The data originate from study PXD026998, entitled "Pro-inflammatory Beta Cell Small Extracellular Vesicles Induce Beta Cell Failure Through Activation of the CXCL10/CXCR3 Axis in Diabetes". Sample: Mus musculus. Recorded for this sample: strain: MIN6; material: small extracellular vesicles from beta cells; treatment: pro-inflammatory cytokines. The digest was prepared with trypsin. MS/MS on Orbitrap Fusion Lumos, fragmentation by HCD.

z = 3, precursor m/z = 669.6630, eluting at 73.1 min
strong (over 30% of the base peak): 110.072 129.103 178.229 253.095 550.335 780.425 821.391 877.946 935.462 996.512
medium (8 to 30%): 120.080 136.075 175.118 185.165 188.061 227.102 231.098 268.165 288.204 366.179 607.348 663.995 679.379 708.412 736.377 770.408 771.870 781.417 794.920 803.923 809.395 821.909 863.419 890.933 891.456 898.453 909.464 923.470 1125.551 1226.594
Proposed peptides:
1) HDLVMNVYRDGAWGAFR (90%)
Calculated monoisotopic mass: 2005.9581 Da | Matched intensity: 43% | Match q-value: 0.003 | From protein: Fatty acid synthase (Fasn, P19096) | Position in protein: 1492-1508 | Species: Mus musculus
Fragment annotation: 175.12: y1, 771.87: y13^2+, 821.39: y14^2+, 877.95: y15^2+, 935.46: y16^2+, 253.10: b2, 366.18: b3, 809.40: b7, 664.00: p-NH3^3+, 110.07: immonium H, 120.08: immonium F, 136.08: immonium Y